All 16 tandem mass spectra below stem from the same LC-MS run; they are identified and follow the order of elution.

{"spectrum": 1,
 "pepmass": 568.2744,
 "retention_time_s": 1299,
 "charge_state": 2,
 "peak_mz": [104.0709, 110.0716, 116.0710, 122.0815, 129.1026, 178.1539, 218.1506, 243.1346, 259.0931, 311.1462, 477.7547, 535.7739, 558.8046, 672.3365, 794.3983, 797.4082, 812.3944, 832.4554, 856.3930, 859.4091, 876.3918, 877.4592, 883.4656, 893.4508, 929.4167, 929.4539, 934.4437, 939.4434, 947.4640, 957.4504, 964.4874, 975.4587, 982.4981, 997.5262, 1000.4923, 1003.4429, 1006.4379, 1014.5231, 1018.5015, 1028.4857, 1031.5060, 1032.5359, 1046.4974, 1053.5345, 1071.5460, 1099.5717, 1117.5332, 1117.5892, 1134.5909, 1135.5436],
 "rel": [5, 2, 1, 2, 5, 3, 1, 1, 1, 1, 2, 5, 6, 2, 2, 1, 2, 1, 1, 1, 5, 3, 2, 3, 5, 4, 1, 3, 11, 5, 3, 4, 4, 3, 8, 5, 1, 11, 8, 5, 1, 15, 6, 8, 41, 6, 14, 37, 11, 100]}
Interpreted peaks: b(2) 259.0931, b(5) 672.3365, b(7)-CH4SO 812.3944, b(7) 876.3918, y(8) 877.4592, a(8) 947.4640, b(8)-H2O 957.4504, b(8) 975.4587, b(9)-CH4SO 982.4981, a(9) 1018.5015, b(9)-H2O 1028.4857, b(9) 1046.4974, parent 1135.5436
Candidate sequences:
1) EEERKGM[Oxidation]VAA: 90%
Modifications: oxidation on M7; Share of listed intensity explained: 41%; Order not shown by the fragments: E3-K5, G6-M7

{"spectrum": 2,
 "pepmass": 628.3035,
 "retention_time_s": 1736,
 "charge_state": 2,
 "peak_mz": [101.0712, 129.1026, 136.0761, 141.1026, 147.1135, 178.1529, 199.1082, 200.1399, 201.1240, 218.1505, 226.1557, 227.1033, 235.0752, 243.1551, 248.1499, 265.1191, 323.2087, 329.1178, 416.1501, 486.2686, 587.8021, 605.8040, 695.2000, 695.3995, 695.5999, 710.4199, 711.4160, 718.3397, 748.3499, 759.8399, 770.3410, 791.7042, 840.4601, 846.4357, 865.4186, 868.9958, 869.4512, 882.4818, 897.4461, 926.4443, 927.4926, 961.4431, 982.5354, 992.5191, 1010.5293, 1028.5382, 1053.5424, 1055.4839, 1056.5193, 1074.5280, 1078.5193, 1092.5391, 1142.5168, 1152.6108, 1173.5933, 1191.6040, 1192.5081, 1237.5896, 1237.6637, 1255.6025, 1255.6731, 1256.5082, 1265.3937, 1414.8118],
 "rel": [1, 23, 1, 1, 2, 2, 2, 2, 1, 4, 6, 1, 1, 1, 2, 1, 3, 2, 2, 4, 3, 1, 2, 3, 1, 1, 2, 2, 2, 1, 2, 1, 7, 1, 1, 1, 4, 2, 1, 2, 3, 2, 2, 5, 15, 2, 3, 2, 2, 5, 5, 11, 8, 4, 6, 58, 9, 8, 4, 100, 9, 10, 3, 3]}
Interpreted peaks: immonium Y 136.0761, b(2) 201.1240, y(2)-CH4SO 265.1191, y(2) 329.1178, y(3) 416.1501, b(4) 486.2686, b(6) 711.4160, y(6) 770.3410, b(7) 840.4601, y(7) 926.4443, b(8) 927.4926, b(9)-CH4SO 1010.5293, y(8) 1055.4839, b(9)-H2O 1056.5193, b(9) 1074.5280, y(9)-CH4SO 1078.5193, y(9) 1142.5168, parent 1255.6025
Candidate sequences:
1) ISERPKESM[Oxidation]Y: 90%
Modifications: oxidation on M9; Share of listed intensity explained: 43%; Order not shown by the fragments: P5-K6

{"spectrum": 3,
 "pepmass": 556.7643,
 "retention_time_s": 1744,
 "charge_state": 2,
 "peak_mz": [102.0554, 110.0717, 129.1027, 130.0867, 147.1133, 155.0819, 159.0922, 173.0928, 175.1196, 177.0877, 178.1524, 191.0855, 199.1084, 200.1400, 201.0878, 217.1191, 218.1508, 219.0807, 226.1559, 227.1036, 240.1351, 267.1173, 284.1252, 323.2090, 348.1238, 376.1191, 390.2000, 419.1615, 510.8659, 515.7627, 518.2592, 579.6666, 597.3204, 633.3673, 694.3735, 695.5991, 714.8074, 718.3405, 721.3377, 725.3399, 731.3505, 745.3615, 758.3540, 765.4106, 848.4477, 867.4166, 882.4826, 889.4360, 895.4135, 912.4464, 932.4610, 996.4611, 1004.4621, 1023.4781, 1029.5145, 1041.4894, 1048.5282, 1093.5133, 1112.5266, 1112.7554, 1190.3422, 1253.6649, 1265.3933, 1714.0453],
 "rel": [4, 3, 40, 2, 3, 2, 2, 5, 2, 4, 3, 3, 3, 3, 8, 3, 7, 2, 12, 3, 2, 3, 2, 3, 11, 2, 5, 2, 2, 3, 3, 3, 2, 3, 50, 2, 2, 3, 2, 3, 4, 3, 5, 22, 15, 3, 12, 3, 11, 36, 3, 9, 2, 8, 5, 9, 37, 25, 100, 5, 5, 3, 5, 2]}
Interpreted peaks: immonium E 102.0554, a(2) 173.0928, y(1) 175.1196, b(2) 201.0878, b(3)-CH4SO 284.1252, b(3) 348.1238, b(4) 419.1615, y(4) 597.3204, y(5) 694.3735, y(6) 765.4106, y(7)-CH4SO 848.4477, y(7)-NH3 895.4135, y(7) 912.4464, y(8)-H2O 1023.4781, y(8) 1041.4894, parent 1112.5266
Candidate sequences:
1) AEM[Oxidation]APYMKR: 99%
Modifications: oxidation on M3; Share of listed intensity explained: 52%; Order not shown by the fragments: Y6-K8

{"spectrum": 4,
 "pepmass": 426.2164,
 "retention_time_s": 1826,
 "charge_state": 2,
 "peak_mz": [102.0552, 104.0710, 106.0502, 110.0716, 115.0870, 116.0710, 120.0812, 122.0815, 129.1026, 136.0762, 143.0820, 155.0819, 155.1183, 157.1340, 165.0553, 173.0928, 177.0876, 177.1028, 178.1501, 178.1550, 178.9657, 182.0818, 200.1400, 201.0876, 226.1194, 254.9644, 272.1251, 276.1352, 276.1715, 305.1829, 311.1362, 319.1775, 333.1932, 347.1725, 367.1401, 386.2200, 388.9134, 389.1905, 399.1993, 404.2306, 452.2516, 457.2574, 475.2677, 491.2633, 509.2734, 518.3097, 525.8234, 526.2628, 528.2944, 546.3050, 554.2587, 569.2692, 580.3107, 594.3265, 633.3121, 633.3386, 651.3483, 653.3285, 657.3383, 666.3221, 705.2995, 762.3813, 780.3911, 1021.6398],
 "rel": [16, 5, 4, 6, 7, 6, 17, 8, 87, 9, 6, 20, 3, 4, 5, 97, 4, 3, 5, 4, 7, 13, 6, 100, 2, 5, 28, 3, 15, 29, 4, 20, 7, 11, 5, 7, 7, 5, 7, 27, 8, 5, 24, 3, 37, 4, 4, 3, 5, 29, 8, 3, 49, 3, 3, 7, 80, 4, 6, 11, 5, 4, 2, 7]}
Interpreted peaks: immonium E 102.0552, y(1) 106.0502, internal-AA-CO 115.0870, immonium F 120.0812, internal-AA 143.0820, a(2) 173.0928, y(2) 177.0876, internal-KA 200.1400, b(2) 201.0876, b(3) 272.1251, internal-AGF 276.1352, internal-FK 276.1715, y(3) 305.1829, internal-GFK 333.1932, internal-AAGF 347.1725, internal-AGFK 404.2306, y(4) 452.2516, y(5)-H2O 491.2633, y(5) 509.2734, y(6) 580.3107, y(7)-H2O 633.3386, y(7) 651.3483, b(7)-H2O 657.3383, y(8)-H2O 762.3813, y(8) 780.3911
Candidate sequences:
1) AEAAGFKAS: 99%
Modifications: none; Share of listed intensity explained: 61%; Order not shown by the fragments: none

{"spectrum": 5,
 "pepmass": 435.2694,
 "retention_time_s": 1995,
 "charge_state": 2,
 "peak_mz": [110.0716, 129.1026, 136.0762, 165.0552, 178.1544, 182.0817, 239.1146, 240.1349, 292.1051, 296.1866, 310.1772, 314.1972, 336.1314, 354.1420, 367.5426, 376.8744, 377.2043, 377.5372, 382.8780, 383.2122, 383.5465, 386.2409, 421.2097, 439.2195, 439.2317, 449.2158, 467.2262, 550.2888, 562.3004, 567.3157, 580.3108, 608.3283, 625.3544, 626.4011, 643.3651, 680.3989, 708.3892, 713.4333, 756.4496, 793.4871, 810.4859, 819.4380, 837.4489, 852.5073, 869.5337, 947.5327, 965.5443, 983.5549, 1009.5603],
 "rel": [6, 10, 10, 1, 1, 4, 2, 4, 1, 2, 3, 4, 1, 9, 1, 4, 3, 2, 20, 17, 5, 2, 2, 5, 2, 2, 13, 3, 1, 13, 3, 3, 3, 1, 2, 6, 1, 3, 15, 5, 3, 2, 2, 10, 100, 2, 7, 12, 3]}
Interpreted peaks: b(6)-NH3 608.3283, b(6) 625.3544, y(6) 626.4011, y(7) 713.4333, parent 869.5337
Candidate sequences:
1) RSGPARLL: 90%
Modifications: none; Share of listed intensity explained: 33%; Order not shown by the fragments: G3-R6

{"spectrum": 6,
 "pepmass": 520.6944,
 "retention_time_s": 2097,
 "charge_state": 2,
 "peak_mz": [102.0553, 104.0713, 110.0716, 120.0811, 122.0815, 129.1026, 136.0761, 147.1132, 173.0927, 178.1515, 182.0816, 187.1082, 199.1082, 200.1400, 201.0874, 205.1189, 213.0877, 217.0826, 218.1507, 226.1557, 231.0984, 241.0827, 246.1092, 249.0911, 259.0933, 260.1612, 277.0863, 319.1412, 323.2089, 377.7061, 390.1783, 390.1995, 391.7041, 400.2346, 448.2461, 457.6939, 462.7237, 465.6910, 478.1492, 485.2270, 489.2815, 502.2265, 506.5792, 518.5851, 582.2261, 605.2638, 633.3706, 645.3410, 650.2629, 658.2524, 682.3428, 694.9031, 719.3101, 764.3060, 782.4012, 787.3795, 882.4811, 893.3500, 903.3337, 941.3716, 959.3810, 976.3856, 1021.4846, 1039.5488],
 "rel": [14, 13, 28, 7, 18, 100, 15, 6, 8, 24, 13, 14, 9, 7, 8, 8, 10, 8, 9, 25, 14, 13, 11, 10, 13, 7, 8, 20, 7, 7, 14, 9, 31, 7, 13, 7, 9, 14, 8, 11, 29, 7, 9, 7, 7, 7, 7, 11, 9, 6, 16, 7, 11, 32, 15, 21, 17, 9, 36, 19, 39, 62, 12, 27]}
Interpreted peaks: immonium E 102.0553, immonium H 110.0716, immonium Y 136.0761, y(1) 182.0816, b(2)-CH4SO 213.0877, a(2) 249.0911, b(2) 277.0863, y(2) 319.1412, y(3) 390.1783, y(5) 650.2629, b(6)-CH4SO 658.2524, y(6) 764.3060, y(7) 893.3500
Candidate sequences:
1) M[Oxidation]ENEMAHY: 99%
Modifications: oxidation on M1; Share of listed intensity explained: 19%; Order not shown by the fragments: E4-M5

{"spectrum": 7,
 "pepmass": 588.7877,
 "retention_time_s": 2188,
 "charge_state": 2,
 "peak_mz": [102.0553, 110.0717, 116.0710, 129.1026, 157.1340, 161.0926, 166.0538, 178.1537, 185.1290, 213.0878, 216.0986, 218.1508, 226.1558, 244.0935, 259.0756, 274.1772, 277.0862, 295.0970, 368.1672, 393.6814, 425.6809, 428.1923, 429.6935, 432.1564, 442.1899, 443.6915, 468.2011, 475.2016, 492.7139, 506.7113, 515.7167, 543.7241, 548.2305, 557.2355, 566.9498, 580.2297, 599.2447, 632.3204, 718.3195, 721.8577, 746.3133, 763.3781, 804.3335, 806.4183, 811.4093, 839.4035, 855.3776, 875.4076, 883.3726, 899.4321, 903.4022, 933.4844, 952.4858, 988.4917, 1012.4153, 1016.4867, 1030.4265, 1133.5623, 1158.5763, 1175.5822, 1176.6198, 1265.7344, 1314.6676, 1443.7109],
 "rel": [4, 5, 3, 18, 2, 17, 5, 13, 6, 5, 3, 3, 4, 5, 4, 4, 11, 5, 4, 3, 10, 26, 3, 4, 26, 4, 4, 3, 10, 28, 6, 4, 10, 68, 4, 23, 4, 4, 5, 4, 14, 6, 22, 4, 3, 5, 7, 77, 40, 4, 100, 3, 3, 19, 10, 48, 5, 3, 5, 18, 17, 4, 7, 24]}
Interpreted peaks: immonium E 102.0553, y(2) 161.0926, a(2) 216.0986, b(2) 244.0935, y(3) 274.1772, b(8)-NH3^2 443.6915, b(7) 804.3335, b(8)-CH4SO 839.4035, a(8) 875.4076, b(8) 903.4022, y(9) 933.4844, b(9)-CH4SO 952.4858, a(9) 988.4917, b(9) 1016.4867
Candidate sequences:
1) NEAREM[Oxidation]GVIAA: 90%
Modifications: oxidation on M6; Share of listed intensity explained: 38%; Order not shown by the fragments: N1-E2, A3-G7

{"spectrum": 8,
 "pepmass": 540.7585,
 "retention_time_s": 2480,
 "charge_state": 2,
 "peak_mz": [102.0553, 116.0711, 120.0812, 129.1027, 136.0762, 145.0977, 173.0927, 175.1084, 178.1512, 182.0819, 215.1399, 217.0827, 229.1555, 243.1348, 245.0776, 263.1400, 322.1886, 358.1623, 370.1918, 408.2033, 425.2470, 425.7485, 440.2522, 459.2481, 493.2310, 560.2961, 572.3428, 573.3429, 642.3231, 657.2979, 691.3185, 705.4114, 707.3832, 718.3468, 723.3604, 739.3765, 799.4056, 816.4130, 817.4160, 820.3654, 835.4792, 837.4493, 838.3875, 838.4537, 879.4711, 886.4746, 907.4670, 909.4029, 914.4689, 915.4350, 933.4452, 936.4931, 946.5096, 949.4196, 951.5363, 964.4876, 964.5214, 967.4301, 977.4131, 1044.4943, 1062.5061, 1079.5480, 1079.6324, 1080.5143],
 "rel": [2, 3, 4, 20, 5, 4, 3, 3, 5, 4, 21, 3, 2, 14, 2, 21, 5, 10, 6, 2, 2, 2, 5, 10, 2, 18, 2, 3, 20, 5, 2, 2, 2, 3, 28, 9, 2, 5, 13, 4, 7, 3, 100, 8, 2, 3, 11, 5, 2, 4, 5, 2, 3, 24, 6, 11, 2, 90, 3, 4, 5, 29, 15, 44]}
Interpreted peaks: immonium E 102.0553, immonium F 120.0812, immonium Y 136.0762, a(2) 215.1399, internal-ED-CO 217.0827, b(2) 243.1348, internal-ED 245.0776, y(2) 322.1886, b(3) 358.1623, y(3) 459.2481, y(4) 560.2961, y(5) 723.3604, y(6) 838.3875, b(7) 915.4350, y(7)-H2O 949.4196, y(7) 967.4301, parent 1080.5143
Candidate sequences:
1) IEDYTHRF: 99%
Modifications: none; Share of listed intensity explained: 58%; Order not shown by the fragments: none
Apparently also in the isolation window: RLQEDPPAGV/2 at m/z 541.29, with y(2) 175.1084, y(5) 440.2522, b(5) 642.3231, b(6) 739.3765, b(8) 907.4670, b(9) 964.4876

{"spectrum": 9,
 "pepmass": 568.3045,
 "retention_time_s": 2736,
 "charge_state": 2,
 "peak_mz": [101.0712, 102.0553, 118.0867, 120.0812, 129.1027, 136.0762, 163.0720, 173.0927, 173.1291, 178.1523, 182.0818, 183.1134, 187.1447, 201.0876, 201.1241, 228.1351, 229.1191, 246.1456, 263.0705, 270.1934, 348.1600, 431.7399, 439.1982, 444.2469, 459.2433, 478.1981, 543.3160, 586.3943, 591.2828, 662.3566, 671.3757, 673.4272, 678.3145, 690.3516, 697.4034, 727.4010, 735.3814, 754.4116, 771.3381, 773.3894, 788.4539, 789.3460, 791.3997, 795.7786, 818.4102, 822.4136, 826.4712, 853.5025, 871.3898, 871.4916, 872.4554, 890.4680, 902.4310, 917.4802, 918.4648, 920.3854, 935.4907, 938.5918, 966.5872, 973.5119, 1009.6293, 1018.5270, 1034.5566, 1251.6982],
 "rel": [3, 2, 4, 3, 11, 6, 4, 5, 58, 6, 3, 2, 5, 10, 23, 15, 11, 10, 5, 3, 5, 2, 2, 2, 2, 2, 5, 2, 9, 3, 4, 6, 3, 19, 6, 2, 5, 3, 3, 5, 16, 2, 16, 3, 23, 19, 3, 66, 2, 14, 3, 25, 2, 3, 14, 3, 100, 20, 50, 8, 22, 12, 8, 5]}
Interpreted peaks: immonium Q 101.0712, y(1) 118.0867, a(2) 173.1291, b(2)-H2O 183.1134, b(2) 201.1241, y(2)-H2O 228.1351, y(2)-NH3 229.1191, y(2) 246.1456, internal-M[Oxidation]D 263.0705, b(3) 348.1600, internal-DSKI 444.2469, y(8)-H2O^2 459.2433, internal-M[Oxidation]DSK 478.1981, y(5) 586.3943, y(6) 673.4272, b(6) 678.3145, b(7)-CH4SO 727.4010, b(7)-H2O 773.3894, y(7) 788.4539, b(7) 791.3997, b(8)-CH4SO 826.4712, y(8)-CH4SO 871.4916, b(8)-H2O 872.4554, b(8) 890.4680, y(8)-H2O 917.4802, y(8)-NH3 918.4648, y(8) 935.4907, b(9) 1018.5270, y(9) 1034.5566
Candidate sequences:
1) TVM[Oxidation]DSKIVQV: 99%
Modifications: oxidation on M3; Share of listed intensity explained: 52%; Order not shown by the fragments: none

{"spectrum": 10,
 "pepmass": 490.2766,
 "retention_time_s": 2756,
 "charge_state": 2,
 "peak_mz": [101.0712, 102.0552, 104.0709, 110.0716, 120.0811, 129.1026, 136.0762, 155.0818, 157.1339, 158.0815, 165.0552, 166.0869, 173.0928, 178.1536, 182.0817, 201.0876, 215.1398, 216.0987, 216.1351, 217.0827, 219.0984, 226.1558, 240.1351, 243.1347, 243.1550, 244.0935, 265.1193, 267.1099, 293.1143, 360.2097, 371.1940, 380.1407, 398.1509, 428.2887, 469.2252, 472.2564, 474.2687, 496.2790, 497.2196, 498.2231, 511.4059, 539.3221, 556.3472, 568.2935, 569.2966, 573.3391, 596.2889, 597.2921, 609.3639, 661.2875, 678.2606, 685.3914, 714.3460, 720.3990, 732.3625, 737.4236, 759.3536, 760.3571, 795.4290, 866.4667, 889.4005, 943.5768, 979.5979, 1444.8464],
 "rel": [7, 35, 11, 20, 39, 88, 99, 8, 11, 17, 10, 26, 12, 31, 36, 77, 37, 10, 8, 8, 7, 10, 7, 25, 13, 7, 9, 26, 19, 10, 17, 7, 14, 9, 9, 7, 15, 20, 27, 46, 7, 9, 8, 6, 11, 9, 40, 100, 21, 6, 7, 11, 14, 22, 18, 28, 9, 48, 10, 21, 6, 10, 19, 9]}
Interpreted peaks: immonium Q 101.0712, immonium E 102.0552, immonium Y 136.0762, y(1) 182.0817, a(2) 215.1398, b(2) 243.1347, y(6)-H2O^2 360.2097, b(3) 371.1940, internal-ISKV 428.2887, y(4) 496.2790, y(5) 609.3639, y(6)-NH3 720.3990, y(6) 737.4236, y(7) 866.4667
Candidate sequences:
1) IEQISKVY: 99%
Modifications: none; Share of listed intensity explained: 29%; Order not shown by the fragments: S5-V7

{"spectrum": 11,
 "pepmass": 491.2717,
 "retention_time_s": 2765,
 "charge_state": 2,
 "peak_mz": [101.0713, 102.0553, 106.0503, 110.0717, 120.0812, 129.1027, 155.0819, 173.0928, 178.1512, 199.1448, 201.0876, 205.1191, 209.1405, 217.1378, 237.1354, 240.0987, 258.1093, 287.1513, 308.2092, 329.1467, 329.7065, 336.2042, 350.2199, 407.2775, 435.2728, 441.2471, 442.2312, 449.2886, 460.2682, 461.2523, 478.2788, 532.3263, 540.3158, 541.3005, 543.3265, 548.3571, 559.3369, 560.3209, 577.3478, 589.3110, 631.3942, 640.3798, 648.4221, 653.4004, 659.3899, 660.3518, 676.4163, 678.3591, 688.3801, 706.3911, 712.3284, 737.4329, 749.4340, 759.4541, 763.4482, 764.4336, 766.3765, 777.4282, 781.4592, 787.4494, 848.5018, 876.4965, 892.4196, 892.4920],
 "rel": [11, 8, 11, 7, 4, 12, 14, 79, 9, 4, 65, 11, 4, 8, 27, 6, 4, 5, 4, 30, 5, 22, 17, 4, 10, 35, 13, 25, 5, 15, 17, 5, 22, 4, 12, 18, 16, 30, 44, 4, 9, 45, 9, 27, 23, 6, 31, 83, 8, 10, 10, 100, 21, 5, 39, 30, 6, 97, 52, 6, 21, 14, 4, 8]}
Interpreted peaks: immonium Q 101.0713, immonium E 102.0553, y(1) 106.0503, immonium H 110.0717, a(2) 173.0928, internal-VV 199.1448, b(2) 201.0876, y(2) 205.1191, internal-VH-CO 209.1405, internal-VH 237.1354, internal-EQ-H2O 240.0987, internal-EQ 258.1093, b(3) 329.1467, internal-VHV 336.2042, internal-LVH 350.2199, internal-VHVV 435.2728, y(4) 441.2471, b(4) 442.2312, internal-LVHV 449.2886, internal-QLVH 478.2788, y(5) 540.3158, b(5) 541.3005, y(6) 653.4004, b(6)-H2O 660.3518, b(6) 678.3591, a(7) 749.4340, y(7)-H2O 763.4482, y(7)-NH3 764.4336, b(7) 777.4282, y(7) 781.4592, a(8) 848.5018, b(8) 876.4965, y(8)-H2O 892.4920
Candidate sequences:
1) AEQLVHVVS: 99%
Modifications: none; Share of listed intensity explained: 63%; Order not shown by the fragments: A1-E2

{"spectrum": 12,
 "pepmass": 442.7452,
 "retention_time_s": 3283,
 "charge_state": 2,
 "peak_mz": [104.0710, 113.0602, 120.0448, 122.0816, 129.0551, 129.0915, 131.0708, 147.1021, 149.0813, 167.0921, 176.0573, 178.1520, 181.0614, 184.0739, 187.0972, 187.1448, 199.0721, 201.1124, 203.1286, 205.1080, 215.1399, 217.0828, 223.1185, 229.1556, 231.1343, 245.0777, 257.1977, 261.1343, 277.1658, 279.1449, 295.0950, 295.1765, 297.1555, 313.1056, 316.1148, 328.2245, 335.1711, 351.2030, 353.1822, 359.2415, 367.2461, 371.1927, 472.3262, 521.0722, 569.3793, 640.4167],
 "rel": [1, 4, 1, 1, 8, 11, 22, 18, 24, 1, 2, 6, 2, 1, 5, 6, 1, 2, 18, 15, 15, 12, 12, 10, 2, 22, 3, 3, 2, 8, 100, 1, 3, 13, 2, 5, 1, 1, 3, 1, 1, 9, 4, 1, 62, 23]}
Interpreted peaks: a(2) 217.0828, b(2) 245.0777, b(3) 316.1148, y(3) 359.2415, internal-PLR 367.2461, y(4) 472.3262, y(5) 569.3793, y(6) 640.4167
Candidate sequences:
1) DEAPLRAL: 95%
Modifications: none; Share of listed intensity explained: 27%; Order not shown by the fragments: D1-E2, R6-L8

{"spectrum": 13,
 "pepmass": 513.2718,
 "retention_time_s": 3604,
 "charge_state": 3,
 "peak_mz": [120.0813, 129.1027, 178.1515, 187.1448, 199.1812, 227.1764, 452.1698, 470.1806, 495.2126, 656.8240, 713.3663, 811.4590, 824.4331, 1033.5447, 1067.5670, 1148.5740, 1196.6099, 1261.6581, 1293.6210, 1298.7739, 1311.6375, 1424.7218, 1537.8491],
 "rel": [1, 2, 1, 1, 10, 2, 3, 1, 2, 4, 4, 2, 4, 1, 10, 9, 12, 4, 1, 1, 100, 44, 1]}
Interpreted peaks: immonium F 120.0813, a(2) 199.1812, b(2) 227.1764, y(6) 824.4331, y(8) 1067.5670, y(9) 1196.6099, y(10)-H2O 1293.6210, y(10) 1311.6375, y(11) 1424.7218
Candidate sequences:
1) LLDESRPLFERY: 90%
Modifications: none; Share of listed intensity explained: 83%; Order not shown by the fragments: S5-R6, P7-Y12

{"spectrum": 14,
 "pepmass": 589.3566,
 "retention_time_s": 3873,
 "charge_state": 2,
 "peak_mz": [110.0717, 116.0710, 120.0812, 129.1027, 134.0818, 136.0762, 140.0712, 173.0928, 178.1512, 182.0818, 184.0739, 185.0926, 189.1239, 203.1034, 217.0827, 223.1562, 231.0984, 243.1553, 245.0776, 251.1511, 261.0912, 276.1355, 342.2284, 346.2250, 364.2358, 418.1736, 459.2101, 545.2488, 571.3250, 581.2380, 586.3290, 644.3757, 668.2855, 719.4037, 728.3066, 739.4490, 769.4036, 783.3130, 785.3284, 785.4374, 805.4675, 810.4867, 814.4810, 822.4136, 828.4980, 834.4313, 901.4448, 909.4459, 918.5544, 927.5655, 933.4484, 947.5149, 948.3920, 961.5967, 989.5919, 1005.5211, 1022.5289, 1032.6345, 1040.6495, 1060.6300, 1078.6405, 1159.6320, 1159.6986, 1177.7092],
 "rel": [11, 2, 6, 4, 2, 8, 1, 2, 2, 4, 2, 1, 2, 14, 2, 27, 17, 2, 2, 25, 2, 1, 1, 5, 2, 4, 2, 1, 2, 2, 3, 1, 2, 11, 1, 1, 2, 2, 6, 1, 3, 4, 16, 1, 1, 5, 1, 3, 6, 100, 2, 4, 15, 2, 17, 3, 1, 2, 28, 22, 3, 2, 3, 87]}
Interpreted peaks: immonium H 110.0717, y(2) 189.1239, a(2) 223.1562, b(2) 251.1511, b(3)-H2O 346.2250, b(3) 364.2358, y(6) 644.3757, y(7)-H2O 739.4490, b(7) 805.4675, y(8) 814.4810, b(8) 918.5544, y(9) 927.5655, a(9) 961.5967, b(9) 989.5919, a(10) 1032.6345, y(10) 1040.6495, b(10) 1060.6300, parent 1177.7092
Candidate sequences:
1) HILGIRDLAAV: 99%
Modifications: none; Share of listed intensity explained: 69%; Order not shown by the fragments: G4-I5, R6-D7

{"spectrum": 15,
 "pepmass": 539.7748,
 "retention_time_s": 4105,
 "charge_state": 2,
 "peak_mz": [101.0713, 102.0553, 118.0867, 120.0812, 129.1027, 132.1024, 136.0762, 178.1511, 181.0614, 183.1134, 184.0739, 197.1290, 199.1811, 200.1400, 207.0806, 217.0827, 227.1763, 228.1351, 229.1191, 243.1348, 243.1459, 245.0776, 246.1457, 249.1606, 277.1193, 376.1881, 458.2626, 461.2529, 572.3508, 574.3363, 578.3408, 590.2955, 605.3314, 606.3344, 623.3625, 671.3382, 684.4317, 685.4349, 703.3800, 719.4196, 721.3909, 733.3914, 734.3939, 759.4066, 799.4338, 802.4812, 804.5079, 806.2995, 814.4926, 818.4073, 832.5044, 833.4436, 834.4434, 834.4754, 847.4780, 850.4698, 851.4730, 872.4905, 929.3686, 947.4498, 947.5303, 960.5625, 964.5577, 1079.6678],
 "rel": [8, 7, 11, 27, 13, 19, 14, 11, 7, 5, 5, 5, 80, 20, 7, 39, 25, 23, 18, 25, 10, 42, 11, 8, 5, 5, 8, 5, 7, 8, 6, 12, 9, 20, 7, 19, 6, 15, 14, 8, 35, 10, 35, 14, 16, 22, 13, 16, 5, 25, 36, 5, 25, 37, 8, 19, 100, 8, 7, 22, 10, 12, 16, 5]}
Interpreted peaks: immonium E 102.0553, immonium F 120.0812, y(1) 132.1024, a(2) 217.0827, y(2)-H2O 243.1348, b(2) 245.0776, internal-NKAF 461.2529, b(6) 671.3382, y(6)-H2O 703.3800, y(6) 721.3909, b(7) 818.4073, y(7) 834.4754, b(8) 947.4498
Candidate sequences:
1) DEINKAFEL: 99%
Modifications: none; Share of listed intensity explained: 29%; Order not shown by the fragments: D1-E2, N4-A6

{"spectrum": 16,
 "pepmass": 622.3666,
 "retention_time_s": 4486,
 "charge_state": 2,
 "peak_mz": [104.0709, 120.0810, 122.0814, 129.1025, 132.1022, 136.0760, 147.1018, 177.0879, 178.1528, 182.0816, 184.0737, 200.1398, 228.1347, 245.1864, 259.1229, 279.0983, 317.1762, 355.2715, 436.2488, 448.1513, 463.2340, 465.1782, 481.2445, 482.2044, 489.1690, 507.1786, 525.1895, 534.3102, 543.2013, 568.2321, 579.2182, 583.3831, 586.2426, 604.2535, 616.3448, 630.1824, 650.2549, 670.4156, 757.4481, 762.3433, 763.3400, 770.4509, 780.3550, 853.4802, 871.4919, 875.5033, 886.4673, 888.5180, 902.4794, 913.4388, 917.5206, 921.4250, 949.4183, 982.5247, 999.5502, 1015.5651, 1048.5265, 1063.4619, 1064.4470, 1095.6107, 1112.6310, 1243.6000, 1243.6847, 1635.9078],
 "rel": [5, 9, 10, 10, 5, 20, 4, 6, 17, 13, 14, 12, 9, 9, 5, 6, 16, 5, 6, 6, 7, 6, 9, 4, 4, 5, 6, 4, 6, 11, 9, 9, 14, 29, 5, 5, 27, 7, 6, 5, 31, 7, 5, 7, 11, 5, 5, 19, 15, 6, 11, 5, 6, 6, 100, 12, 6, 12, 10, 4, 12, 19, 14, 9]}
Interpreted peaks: y(1) 132.1022, y(2) 245.1864, b(3) 355.2715, b(8)^2 436.2488, b(5) 583.3831, b(6) 670.4156, b(7) 757.4481, b(8)-H2O 853.4802, b(8) 871.4919, b(9)-NH3 982.5247, b(9) 999.5502, b(10)-NH3 1095.6107, b(10) 1112.6310
Candidate sequences:
1) KLLDLSSNQLI: 99%
Modifications: none; Share of listed intensity explained: 27%; Order not shown by the fragments: K1-L3, D4-L5

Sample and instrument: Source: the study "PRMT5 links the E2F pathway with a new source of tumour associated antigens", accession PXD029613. Organism(s): Homo sapiens. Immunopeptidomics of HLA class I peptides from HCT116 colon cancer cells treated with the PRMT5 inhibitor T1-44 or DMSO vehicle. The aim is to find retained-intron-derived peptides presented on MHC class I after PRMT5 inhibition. The sample: strain: HCT116; material: colon cancer cells. Digestion enzyme: none used. The experiment used Orbitrap Fusion Lumos as its mass spectrometer.